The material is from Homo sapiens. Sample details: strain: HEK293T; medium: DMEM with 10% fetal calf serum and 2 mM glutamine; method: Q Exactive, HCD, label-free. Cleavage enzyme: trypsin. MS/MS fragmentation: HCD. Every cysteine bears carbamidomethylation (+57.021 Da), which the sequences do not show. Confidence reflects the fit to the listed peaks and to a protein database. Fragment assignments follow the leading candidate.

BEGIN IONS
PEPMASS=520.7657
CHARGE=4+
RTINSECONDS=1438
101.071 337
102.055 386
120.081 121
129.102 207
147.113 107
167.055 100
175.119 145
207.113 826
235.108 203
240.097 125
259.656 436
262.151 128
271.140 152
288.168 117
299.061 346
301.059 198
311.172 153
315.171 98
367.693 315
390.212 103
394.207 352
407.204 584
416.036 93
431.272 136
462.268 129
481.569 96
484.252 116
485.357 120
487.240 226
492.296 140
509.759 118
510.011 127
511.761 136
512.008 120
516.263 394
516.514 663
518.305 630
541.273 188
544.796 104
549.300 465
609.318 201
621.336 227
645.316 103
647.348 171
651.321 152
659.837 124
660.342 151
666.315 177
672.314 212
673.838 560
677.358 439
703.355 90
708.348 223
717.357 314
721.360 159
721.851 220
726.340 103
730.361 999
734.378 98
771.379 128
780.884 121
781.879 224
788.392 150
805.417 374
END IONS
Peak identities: Q immonium (101.071) | E immonium (102.055) | y1-H2O (129.102) | y1 (147.113) | y4++ (259.656) | b5++ (311.172) | y5-H2O++ (315.171) | y6++ (367.693) | b3 (407.204) | y3 (431.272) | y12+++ (487.240) | precursor-H2O++++ (516.263) | precursor-NH3++++ (516.514) | y4 (518.305) | b9++ (544.796) | b10++ (609.318) | b5 (621.336) | b16+++ (645.316) | y5 (647.348) | b11++ (673.838) | b12-H2O++ (708.348) | b12++ (717.357) | y12-H2O++ (721.360) | y12-NH3++ (721.851) | internal PVRDEE (726.340) | y12++ (730.361) | y6 (734.378) | y13++ (780.884) | b13++ (781.879)
Sequences that fit:
1. RSYLTPVRDEESESQRK, 99%
Elemental formula: C86H142N28O32; Calculated monoisotopic mass: 2079.0345 Da; Precursor error: -0.4 ppm; Intensity explained: 56%; Bond coverage: 10 of 16; Protein match: Protein phosphatase 1 regulatory subunit 12A (PPP1R12A, O14974); Protein positions: 667-683; Protein's organism: Homo sapiens; Order taken from the database: R1-Y3, P6-D9, Q15-R16